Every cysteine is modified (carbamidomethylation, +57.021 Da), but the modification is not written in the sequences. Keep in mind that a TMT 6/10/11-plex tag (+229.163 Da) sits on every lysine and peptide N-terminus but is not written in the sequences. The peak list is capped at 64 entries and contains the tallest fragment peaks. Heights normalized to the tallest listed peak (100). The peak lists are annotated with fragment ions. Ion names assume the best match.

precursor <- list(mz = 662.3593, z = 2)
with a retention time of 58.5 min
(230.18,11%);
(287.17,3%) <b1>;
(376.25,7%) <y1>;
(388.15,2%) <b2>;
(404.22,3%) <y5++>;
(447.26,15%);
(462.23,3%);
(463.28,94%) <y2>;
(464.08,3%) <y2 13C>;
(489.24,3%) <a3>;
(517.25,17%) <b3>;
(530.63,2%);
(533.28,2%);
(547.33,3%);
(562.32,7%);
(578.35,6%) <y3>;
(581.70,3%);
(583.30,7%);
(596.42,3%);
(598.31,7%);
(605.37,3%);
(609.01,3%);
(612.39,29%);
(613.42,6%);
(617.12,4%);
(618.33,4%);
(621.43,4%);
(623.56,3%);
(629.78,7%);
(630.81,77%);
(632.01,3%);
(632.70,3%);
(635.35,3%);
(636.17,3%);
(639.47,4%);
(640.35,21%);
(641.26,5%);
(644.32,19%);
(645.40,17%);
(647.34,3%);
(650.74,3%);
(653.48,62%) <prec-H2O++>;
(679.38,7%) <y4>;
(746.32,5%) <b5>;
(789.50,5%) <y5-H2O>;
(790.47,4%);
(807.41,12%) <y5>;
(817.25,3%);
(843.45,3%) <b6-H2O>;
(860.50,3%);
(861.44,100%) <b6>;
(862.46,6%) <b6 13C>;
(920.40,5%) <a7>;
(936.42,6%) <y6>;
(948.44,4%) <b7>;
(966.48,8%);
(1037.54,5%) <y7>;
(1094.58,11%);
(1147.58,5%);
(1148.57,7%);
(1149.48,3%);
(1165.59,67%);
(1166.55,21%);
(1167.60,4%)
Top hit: GTEQTDSK (0.99)
Modifications: only the fixed ones
Molecular formula: C49[13C]8H96N12[15N]2O21
Monoisotopic mass: 1322.7084 Da
Matched intensity: 46%
From protein: 6Ckine (Ccl21, A6IIY7)
Protein positions: 122-129
Order not shown by the fragments: none

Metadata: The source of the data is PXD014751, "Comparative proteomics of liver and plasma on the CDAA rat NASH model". Biological source: Rattus norvegicus. Recorded for this sample: strain: Han Wistar (RjHan:WI); time: 12 weeks on diet; diet: CDAA and CSAA animals mixed in one TMT plex. Peptides were generated by digestion with trypsin. These are CID spectra acquired on Orbitrap Fusion Lumos. The fragment scans are low resolution (about ±0.5 m/z).